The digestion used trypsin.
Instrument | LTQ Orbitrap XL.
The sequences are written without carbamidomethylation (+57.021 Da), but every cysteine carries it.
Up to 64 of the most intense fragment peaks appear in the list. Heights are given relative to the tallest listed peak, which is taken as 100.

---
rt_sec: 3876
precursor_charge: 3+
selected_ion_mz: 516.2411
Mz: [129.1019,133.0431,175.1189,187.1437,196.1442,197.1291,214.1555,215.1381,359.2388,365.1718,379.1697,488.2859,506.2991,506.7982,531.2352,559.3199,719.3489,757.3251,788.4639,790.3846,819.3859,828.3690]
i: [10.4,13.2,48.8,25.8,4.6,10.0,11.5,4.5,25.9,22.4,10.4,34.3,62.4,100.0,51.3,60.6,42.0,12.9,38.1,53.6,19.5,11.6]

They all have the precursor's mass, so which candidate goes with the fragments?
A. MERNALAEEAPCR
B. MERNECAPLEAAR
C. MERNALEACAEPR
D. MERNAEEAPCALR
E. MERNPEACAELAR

MERNPEACAELAR, listed as E. Matched b and y ions per candidate: 2 for A, 3 for B, 2 for C, 3 for D and 10 for E.

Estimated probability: 99%
Assigned peaks: y1 = 175.12 | y3 = 359.24 | y4 = 488.29 | y5 = 559.32 | y6 = 719.35 | y7 = 790.38 | b4 = 531.24 | b6 = 757.33 | b6 2+ = 379.17 | b7 = 828.37 | imm(C(cam)) = 133.04